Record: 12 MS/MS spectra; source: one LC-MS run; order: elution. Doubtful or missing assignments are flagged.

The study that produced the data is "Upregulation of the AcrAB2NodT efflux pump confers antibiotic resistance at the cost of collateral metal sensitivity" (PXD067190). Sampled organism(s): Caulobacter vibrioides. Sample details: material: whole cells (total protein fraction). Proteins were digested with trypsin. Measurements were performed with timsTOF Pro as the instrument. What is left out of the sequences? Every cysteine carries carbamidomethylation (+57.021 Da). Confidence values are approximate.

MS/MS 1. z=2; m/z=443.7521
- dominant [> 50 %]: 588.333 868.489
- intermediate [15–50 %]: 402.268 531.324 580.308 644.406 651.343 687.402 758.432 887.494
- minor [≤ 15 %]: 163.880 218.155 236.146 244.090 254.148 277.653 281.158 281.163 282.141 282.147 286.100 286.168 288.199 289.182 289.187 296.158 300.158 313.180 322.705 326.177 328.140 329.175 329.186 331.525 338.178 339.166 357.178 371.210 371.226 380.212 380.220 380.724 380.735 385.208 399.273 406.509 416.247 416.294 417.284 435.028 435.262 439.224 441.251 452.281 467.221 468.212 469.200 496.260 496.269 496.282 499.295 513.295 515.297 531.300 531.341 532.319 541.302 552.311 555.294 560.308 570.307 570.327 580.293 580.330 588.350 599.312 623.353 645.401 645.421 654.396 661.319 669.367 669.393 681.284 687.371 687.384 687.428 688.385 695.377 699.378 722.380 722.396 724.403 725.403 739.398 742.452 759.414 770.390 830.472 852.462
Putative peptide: QAVGEIAAK [almost certain]
Mods: none
Explained intensity: 49%
Peak annotations: 281.163 [b3-H2O] | 282.147 [b3-NH3] | 289.187 [y3] | 338.178 [b4-H2O] | 339.166 [b4-NH3] | 357.178 [int AVGE] | 371.210 [y8-NH3++] | 385.208 [int EIAA] | 402.268 [y4] | 467.221 [b5-H2O] | 468.212 [b5-NH3] | 513.295 [y5-H2O] | 570.327 [y6-H2O] | 580.308 [b6-H2O] | 588.333 [y6] | 651.343 [b7-H2O] | 669.367 [b7] | 669.393 [y7-H2O] | 687.402 [y7] | 722.380 [b8-H2O] | 758.432 [y8]

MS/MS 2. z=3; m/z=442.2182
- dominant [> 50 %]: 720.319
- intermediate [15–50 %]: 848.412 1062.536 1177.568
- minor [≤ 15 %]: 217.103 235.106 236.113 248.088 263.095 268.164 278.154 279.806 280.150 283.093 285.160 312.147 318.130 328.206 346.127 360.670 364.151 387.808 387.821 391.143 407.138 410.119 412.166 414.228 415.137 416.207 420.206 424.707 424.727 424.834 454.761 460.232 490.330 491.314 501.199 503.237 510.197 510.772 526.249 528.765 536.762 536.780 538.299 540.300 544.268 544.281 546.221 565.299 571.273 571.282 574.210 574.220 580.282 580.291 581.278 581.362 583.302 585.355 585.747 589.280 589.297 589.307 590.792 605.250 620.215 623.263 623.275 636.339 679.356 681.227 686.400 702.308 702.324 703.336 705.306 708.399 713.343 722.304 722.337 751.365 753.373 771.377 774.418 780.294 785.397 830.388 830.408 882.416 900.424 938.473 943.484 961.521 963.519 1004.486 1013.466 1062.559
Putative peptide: FDTIKPSEEMK [almost certain]
Mods: none
Explained intensity: 49%
Peak annotations: 235.106 [a2] | 278.154 [y2] | 346.127 [int SEE] | 360.670 [y6++] | 364.151 [b3] | 416.207 [y7-NH3++] | 424.707 [y7++] | 574.220 [int PSEEM] | 580.291 [y10-H2O++] | 589.297 [y10++] | 605.250 [y5-H2O] | 623.275 [y5] | 702.308 [y6-H2O] | 720.319 [y6] | 830.408 [y7-H2O] | 848.412 [y7] | 943.484 [y8-H2O] | 961.521 [y8] | 1062.559 [y9] | 1177.568 [y10]

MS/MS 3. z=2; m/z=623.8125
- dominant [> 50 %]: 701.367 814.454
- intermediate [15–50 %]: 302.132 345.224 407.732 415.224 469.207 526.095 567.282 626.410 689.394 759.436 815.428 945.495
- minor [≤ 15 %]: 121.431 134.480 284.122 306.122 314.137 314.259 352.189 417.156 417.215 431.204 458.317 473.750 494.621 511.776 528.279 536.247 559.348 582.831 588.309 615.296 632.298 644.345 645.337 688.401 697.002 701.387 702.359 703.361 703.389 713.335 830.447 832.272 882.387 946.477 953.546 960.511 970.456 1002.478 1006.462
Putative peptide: ETAMLGGAGNVAR [highly likely]
Mods: none
Explained intensity: 40%
Peak annotations: 284.122 [b3-H2O] | 302.132 [b3] | 345.224 [y3] | 407.732 [y9++] | 417.215 [int TAML] | 615.296 [precursor-NH3++] | 644.345 [y7] | 701.367 [y8] | 713.335 [b8-H2O] | 814.454 [y9] | 945.495 [y10]

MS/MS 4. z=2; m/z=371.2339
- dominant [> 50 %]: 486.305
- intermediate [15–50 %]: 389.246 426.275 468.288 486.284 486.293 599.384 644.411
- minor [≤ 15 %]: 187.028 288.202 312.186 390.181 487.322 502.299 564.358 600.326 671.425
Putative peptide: AALPTIR [almost certain]
Mods: none
Explained intensity: 58%
Peak annotations: 288.202 [y2] | 389.246 [y3] | 468.288 [y4-H2O] | 486.305 [y4] | 599.384 [y5]

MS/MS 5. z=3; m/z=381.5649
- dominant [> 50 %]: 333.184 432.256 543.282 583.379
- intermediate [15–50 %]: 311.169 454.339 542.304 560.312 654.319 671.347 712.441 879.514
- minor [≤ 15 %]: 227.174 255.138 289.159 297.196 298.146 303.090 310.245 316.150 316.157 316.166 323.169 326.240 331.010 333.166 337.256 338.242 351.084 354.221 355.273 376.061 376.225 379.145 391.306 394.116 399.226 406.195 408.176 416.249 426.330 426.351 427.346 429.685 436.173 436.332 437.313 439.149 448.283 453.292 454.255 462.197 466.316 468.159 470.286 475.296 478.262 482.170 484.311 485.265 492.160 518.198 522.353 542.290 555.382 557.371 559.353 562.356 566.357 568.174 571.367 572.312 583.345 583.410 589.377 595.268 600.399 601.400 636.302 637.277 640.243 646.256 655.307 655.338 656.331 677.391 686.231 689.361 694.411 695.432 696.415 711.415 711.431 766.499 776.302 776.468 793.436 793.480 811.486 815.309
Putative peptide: KLLVEQVTGR [almost certain]
Mods: none
Explained intensity: 46%
Peak annotations: 227.174 [int LL] | 316.157 [y3-NH3] | 333.184 [y3] | 337.256 [b3-H2O] | 338.242 [b3-NH3] | 355.273 [b3] | 432.256 [y4] | 436.332 [b4-H2O] | 437.313 [b4-NH3] | 454.339 [b4] | 542.304 [y5-H2O] | 543.282 [y5-NH3] | 555.382 [a5] | 560.312 [y5] | 566.357 [b5-NH3] | 583.379 [b5] | 671.347 [y6-H2O] | 689.361 [y6] | 694.411 [b6-NH3] | 711.431 [b6] | 793.480 [b7-NH3]

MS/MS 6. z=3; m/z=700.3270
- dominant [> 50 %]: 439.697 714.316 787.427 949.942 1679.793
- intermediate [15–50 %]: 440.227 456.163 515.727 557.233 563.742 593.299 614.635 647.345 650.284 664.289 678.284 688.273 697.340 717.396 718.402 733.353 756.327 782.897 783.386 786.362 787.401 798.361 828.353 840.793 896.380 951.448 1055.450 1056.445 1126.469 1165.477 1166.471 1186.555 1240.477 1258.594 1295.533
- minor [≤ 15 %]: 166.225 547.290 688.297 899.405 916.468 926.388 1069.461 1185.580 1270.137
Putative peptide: EAGYDVAHAPDGEAGLAEAQK [highly likely]
Mods: none
Explained intensity: 23%
Peak annotations: 563.742 [b11++] | 593.299 [y12++] | 688.297 [b7-H2O] | 697.340 [y14++] | 787.427 [y8] | 896.380 [b9-H2O] | 916.468 [y9] | 949.942 [y19++] | 1126.469 [b11] | 1165.477 [b12-H2O] | 1166.471 [b12-H2O M+1] | 1185.580 [y12]

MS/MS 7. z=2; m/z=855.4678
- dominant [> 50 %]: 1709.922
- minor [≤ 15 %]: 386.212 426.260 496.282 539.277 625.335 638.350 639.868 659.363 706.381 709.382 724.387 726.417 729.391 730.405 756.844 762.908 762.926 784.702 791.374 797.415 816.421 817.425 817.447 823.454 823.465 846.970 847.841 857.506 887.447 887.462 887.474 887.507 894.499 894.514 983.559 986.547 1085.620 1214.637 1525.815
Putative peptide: GKPAAAEVVASPFVPNR [almost certain]
Mods: none
Explained intensity: 73%
Peak annotations: 386.212 [y3] | 496.282 [b6] | 625.335 [b7] | 706.381 [b8-H2O] | 724.387 [b8] | 729.391 [y6] | 762.908 [y15++] | 816.421 [y7] | 823.465 [b9] | 846.970 [precursor-NH3++] | 887.474 [y8] | 894.499 [b10] | 986.547 [y9] | 1085.620 [y10] | 1214.637 [y11] | 1709.922 [precursor]

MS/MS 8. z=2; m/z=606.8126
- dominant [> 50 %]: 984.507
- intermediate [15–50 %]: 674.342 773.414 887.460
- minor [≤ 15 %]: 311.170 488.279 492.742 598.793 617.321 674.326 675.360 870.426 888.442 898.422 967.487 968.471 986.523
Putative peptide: DIPNVGEEALR [almost certain]
Mods: none
Explained intensity: 91%
Peak annotations: 311.170 [int PNV] | 488.279 [y4] | 617.321 [y5] | 674.342 [y6] | 773.414 [y7] | 870.426 [y8-NH3] | 887.460 [y8] | 967.487 [y9-NH3] | 984.507 [y9]

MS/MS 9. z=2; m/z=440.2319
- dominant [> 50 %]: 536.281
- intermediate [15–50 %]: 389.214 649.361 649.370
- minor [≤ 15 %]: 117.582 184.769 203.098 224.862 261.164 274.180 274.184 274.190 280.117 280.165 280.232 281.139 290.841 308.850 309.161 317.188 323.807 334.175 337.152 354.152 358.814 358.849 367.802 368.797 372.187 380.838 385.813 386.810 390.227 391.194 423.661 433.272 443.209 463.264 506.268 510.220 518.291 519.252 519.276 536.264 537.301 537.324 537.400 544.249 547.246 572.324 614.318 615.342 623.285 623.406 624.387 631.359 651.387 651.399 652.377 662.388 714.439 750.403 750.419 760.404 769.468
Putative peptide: ETLFDVR [almost certain]
Mods: none
Explained intensity: 50%
Peak annotations: 274.190 [y2] | 372.187 [y3-NH3] | 389.214 [y3] | 519.252 [y4-NH3] | 536.281 [y4] | 631.359 [y5-H2O] | 649.370 [y5] | 750.419 [y6]

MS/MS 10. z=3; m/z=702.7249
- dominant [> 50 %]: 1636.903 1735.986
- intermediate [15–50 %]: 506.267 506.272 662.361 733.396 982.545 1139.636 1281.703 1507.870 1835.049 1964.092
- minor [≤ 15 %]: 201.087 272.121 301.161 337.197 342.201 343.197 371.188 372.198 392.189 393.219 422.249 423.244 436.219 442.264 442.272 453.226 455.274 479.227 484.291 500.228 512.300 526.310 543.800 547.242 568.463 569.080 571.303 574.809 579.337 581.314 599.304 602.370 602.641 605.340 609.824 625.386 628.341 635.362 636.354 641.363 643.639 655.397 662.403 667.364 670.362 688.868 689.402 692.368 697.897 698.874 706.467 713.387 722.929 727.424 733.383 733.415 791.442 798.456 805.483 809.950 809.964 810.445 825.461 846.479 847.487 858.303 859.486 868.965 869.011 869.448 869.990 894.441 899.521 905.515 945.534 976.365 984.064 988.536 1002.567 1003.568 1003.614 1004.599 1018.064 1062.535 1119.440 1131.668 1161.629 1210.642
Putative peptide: AAEVVEILAAHGVIAGVPFSR [almost certain]
Mods: none
Explained intensity: 65%
Peak annotations: 201.087 [int AE] | 272.121 [b3] | 342.201 [int VEI] | 343.197 [a4] | 371.188 [b4] | 392.189 [y3-NH3] | 506.272 [y4] | 543.800 [b11-H2O++] | 571.303 [a6] | 581.314 [b12++] | 599.304 [b6] | 605.340 [y5] | 641.363 [y13++] | 662.361 [y6] | 697.897 [y14++] | 733.396 [y7] | 809.950 [y16-H2O++] | 810.445 [y16-NH3++] | 825.461 [b8] | 846.479 [y8] | 859.486 [y17-H2O++] | 945.534 [y9] | 982.545 [y19++] | 1002.567 [y10] | 1018.064 [y20++] | 1139.636 [y11] | 1161.629 [b12] | 1281.703 [y13] | 1507.870 [y15] | 1636.903 [y16] | 1735.986 [y17] | 1835.049 [y18] | 1964.092 [y19]

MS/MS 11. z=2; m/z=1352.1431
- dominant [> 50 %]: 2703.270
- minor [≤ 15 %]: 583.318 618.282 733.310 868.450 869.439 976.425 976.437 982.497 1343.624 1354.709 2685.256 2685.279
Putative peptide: GVQQAVDAVNGEIFDALSGVDAEDQR [about even]
Peak annotations: 583.318 [b6] | 618.282 [y5] | 733.310 [y6] | 868.450 [b9] | 976.437 [y9] | 982.497 [b10] | 1343.624 [precursor-NH3++] | 2703.270 [precursor]

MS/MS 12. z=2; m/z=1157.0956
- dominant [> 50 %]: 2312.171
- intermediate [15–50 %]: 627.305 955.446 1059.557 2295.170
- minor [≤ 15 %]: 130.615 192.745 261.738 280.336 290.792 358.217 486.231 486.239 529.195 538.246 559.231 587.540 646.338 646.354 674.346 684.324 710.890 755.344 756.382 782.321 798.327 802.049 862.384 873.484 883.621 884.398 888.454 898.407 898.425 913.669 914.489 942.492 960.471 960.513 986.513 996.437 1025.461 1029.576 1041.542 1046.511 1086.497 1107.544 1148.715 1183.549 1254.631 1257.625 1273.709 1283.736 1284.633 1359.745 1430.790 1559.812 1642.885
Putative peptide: EAAAAAAAQEASLVVSNLAEGLEK [highly likely]
Mods: none
Explained intensity: 25%
Peak annotations: 627.305 [b8] | 646.338 [y6] | 873.484 [y8] | 884.398 [b10] | 942.492 [y9-H2O] | 955.446 [b11] | 960.513 [y9] | 1025.461 [b12-NH3] | 1041.542 [y10-H2O] | 1059.557 [y10] | 1254.631 [b14]